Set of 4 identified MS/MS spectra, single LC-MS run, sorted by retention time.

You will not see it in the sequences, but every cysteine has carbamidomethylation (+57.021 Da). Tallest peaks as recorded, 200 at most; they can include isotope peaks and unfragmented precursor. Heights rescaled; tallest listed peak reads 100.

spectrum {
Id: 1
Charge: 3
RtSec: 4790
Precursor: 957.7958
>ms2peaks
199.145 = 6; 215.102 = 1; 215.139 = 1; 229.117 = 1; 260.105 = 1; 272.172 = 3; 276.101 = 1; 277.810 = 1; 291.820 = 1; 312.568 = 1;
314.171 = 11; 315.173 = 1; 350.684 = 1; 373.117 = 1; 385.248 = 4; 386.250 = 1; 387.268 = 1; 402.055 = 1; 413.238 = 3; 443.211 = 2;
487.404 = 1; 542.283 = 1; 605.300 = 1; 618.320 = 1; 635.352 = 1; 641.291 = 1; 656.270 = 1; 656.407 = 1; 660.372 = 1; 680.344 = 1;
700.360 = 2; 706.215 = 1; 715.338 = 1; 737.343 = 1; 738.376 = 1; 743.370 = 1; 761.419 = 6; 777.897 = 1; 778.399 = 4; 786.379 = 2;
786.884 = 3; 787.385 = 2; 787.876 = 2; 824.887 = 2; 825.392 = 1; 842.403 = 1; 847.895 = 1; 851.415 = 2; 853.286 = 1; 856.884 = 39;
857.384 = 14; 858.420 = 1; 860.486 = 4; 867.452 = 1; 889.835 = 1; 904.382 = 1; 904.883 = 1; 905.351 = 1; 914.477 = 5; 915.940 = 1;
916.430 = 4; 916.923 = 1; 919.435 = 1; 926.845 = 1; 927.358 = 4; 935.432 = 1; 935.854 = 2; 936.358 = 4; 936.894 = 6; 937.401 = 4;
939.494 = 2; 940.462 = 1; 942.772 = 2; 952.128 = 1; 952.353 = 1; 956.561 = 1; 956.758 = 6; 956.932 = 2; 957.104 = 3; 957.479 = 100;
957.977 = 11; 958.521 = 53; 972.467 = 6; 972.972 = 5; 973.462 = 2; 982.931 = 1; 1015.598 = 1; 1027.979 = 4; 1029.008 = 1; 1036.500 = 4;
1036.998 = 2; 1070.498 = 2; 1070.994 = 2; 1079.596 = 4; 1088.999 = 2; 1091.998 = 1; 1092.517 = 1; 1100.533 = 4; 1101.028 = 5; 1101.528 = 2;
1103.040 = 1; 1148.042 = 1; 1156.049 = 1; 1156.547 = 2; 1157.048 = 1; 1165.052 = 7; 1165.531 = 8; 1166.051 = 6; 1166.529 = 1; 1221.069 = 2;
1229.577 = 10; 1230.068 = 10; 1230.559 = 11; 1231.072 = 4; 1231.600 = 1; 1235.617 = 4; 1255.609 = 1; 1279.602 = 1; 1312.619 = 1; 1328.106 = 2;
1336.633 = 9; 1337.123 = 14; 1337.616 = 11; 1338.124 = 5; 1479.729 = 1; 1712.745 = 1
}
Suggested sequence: VVDVEEQQLEESGPHDLTETSYLPR selected as M+1 (confidence 0.90)
What each peak is:
y2	272.172
y5	635.352
y13++	743.370
y14++	786.884
y15++	851.415
y16++	915.940
y17++	972.467
y18++	1036.500
y19++	1100.533
y20++	1165.052
y21++	1229.577
y23++	1336.633
b2	199.145
b3	314.171
b4	413.238
b5	542.283
y5-NH3	618.320
y15-H2O++	842.403
y18-NH3++	1027.979
y20-H2O++	1156.049
y21-NH3++	1221.069
y23-NH3++	1328.106
a4	385.248
int VDVE	443.211
b3 isotope	315.173
a4 isotope	386.250
y14++ isotope	787.385
y17++ isotope	972.972
y18++ isotope	1036.998
y19++ isotope	1101.028
y19++ 2nd isotope	1101.528
y20-H2O++ isotope	1156.547
y20-H2O++ 2nd isotope	1157.048
y23++ isotope	1337.123
y23++ 2nd isotope	1337.616
y23++ 3rd isotope	1338.124

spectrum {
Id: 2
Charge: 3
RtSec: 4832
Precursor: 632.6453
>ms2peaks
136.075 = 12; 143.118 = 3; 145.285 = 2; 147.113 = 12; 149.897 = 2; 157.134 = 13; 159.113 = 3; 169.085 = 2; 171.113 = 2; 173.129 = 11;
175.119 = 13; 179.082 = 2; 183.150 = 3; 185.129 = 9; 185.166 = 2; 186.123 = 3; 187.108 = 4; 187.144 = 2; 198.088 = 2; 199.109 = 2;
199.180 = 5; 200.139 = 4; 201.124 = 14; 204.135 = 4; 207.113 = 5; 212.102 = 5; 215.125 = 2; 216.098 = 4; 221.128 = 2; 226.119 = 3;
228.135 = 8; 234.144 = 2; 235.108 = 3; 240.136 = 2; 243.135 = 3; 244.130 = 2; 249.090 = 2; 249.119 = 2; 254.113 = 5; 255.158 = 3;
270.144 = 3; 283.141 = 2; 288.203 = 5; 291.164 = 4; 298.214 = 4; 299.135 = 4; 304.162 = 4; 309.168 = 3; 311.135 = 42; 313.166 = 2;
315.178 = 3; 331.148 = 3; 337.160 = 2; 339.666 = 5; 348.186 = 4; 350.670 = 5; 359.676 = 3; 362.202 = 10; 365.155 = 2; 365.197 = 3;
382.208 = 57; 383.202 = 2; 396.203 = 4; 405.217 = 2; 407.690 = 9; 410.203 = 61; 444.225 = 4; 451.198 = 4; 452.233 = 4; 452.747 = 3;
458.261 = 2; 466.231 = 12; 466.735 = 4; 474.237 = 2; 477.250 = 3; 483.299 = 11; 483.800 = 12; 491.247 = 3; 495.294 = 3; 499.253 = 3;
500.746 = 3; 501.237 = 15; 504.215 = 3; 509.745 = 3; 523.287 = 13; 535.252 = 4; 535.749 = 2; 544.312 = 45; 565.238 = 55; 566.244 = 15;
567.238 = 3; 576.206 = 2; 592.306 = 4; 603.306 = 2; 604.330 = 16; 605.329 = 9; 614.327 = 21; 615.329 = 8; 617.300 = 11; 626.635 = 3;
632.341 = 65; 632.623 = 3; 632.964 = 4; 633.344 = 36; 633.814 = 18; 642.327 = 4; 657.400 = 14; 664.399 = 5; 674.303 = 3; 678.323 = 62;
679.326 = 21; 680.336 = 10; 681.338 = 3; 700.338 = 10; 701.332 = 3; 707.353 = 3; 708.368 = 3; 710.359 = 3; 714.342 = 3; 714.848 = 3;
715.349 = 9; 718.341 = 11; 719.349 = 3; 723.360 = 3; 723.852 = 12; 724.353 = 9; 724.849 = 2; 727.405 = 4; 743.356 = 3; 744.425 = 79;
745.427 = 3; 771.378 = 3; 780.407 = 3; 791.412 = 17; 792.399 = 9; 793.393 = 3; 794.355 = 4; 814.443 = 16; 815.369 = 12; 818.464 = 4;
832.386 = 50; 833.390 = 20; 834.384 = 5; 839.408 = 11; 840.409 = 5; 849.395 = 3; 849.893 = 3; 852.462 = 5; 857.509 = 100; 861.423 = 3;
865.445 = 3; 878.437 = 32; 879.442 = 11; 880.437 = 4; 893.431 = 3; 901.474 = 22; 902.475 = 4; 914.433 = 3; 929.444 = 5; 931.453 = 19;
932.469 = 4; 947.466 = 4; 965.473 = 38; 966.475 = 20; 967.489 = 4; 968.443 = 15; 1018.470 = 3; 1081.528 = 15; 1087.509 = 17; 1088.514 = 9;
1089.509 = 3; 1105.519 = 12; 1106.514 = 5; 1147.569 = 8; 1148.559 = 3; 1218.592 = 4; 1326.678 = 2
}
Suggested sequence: KMEDLTNVSSLLNM(+15.99)ER (confidence 0.99)
What each peak is:
y1	175.119
y2	304.162
y3	451.198
y4	565.238
y5	678.323
y5++	339.666
y6	791.412
y6++	396.203
y7	878.437
y8	965.473
b4	504.215
b5	617.300
b6	718.341
b6++	359.676
b7	832.386
b8	931.453
b8++	466.231
b9++	509.745
b10	1105.519
b11	1218.592
b13++	723.360
y5-CH4SO	614.327
y5-NH3++	331.148
y6-CH4SO	727.405
y7-CH4SO	814.443
y8-CH4SO	901.474
y8-H2O	947.466
y8-H2O++	474.237
b6-H2O	700.338
b6-H2O++	350.670
b7-NH3	815.369
b7-H2O++	407.690
b8-NH3	914.433
b9-H2O++	500.746
b9-NH3++	501.237
b10-H2O	1087.509
b13-NH3++	714.848
p-H2O+++	626.635
b8++ isotope	466.735
y4 isotope	566.244
y5-CH4SO isotope	615.329
y5 isotope	679.326
b6 isotope	719.349
b7 isotope	833.390
y7 isotope	879.442
y7 2nd isotope	880.437
y8-CH4SO isotope	902.475
y8 isotope	966.475
b10-H2O isotope	1088.514
b10-H2O 2nd isotope	1089.509
b10 isotope	1106.514

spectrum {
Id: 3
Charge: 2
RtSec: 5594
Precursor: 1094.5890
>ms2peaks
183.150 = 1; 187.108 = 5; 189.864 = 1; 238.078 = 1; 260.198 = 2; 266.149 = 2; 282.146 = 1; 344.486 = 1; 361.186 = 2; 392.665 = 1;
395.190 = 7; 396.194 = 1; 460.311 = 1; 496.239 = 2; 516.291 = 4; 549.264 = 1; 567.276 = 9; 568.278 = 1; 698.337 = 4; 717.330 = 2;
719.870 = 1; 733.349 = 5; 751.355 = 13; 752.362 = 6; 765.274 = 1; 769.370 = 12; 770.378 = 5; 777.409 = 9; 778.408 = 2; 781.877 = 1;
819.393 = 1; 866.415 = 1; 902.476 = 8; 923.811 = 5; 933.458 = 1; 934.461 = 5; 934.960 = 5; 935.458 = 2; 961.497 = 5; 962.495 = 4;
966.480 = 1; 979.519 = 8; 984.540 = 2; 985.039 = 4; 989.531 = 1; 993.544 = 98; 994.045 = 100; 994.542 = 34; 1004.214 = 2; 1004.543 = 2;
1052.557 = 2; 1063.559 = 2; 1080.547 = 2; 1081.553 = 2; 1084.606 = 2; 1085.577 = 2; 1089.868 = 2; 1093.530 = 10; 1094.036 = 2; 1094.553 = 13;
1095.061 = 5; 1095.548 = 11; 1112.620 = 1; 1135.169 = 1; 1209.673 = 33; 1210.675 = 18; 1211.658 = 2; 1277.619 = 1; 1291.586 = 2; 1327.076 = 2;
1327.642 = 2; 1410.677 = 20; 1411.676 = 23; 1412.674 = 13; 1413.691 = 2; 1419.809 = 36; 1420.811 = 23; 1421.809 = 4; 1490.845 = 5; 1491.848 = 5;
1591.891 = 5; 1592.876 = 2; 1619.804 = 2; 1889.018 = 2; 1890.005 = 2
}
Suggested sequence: TTPPAETAPLPPLPESESLLK (confidence 0.99)
What each peak is:
y2	260.198
y4	460.311
y8	902.476
y10	1112.620
y11	1209.673
y13	1419.809
y14	1490.845
y15	1591.891
y18	1889.018
y19++	993.544
b7	698.337
b8	769.370
b9	866.415
b10	979.519
y19-H2O++	984.540
y19-NH3++	985.039
b3-H2O	282.146
b8-H2O	751.355
b10-H2O	961.497
p-H2O++	1085.577
int PPA	266.149
int PPAE	395.190
int PPAET	496.239
int PPAETA	567.276
int PPAE isotope	396.194
int PPAETA isotope	568.278
b8-H2O isotope	752.362
b8 isotope	770.378
b10-H2O isotope	962.495
y19++ isotope	994.045
y19++ 2nd isotope	994.542
y11 isotope	1210.675
y13 isotope	1420.811
y13 2nd isotope	1421.809
y14 isotope	1491.848
y18 isotope	1890.005

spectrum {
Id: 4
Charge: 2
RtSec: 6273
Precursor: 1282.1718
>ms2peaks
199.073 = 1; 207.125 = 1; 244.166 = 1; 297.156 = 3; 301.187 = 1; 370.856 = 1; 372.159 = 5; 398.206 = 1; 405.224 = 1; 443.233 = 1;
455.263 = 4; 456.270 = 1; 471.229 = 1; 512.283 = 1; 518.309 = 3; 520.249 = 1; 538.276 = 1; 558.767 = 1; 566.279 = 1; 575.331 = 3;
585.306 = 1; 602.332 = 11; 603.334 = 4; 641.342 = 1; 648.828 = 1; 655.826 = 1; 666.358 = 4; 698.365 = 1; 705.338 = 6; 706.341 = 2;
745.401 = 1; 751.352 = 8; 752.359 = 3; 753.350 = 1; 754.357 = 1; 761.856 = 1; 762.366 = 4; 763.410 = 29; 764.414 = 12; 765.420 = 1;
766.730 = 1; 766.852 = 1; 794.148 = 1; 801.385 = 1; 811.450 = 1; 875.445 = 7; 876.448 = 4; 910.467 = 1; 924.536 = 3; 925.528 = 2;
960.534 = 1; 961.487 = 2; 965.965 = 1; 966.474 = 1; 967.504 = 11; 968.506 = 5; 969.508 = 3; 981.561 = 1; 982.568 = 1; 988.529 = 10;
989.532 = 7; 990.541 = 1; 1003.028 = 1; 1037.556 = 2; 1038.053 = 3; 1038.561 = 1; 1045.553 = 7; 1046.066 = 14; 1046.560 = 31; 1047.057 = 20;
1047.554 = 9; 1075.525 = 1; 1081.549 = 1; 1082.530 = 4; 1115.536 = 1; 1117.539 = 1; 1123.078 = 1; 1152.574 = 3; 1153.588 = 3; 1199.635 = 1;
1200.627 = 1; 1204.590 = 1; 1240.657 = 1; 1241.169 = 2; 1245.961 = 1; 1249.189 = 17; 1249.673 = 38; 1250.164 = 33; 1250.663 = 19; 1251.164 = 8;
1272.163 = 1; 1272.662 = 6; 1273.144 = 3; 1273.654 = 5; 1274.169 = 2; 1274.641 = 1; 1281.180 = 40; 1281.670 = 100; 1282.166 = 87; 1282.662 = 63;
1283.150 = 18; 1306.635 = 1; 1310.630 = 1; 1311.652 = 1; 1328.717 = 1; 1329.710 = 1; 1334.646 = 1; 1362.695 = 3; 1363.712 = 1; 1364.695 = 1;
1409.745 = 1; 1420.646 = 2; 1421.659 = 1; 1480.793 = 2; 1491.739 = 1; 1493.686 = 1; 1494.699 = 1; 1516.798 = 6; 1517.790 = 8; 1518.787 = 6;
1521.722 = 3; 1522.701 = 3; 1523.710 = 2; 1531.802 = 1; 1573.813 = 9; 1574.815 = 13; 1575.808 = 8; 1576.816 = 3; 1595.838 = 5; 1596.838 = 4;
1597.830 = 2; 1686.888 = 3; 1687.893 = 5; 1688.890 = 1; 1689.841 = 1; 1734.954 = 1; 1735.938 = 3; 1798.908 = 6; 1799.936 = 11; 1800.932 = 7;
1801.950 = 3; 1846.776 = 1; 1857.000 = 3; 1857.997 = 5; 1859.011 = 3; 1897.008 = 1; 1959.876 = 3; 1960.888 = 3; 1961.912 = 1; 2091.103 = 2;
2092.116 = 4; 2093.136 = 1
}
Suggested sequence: QMLVPHGLLGPGPIANGFPPGGPGGPK selected as M+1 (confidence 0.85) or anything else (confidence 0.15)
What each peak is:
y2	244.166
y3	301.187
y5	455.263
y6	512.283
y8	666.358
y9	763.410
y10	910.467
y11	967.504
y12	1081.549
y13	1152.574
y15	1362.695
y17	1516.798
y18	1573.813
y19	1686.888
y21	1857.000
y23	2091.103
y23++	1046.066
b18	1799.936
b19	1897.008
y23-NH3++	1037.556
b20-H2O++	988.529
b22-H2O++	1045.553
b24-NH3++	1123.078
b26-H2O++	1199.635
p-H2O++	1272.662
int PHGL	405.224
int PHGLL	518.309
int PHGLLG	575.331
y5 isotope	456.270
y9 isotope	764.414
y9 2nd isotope	765.420
y11 isotope	968.506
y11 2nd isotope	969.508
y23-NH3++ isotope	1038.053
y23-NH3++ 2nd isotope	1038.561
y23++ isotope	1046.560
y23++ 2nd isotope	1047.057
y23++ 3rd isotope	1047.554
y17 isotope	1517.790
y17 2nd isotope	1518.787
y18 isotope	1574.815
y18 2nd isotope	1575.808
y18 3rd isotope	1576.816
y19 isotope	1687.893
y19 2nd isotope	1688.890
b18 isotope	1800.932
b18 2nd isotope	1801.950
y21 isotope	1857.997
y21 2nd isotope	1859.011
y23 isotope	2092.116
y23 2nd isotope	2093.136

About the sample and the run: The sample originates from Homo sapiens. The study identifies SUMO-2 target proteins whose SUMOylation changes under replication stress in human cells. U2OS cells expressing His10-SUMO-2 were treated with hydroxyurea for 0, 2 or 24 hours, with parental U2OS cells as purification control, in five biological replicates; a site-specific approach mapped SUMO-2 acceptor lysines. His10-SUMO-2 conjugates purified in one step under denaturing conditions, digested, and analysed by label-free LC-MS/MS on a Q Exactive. The sample: strain: U2OS; treatment: hydroxyurea; time: 24 h; extract: His10-SUMO-2 conjugate purification (denaturing). Digested with trypsin. Precursors were fragmented using HCD.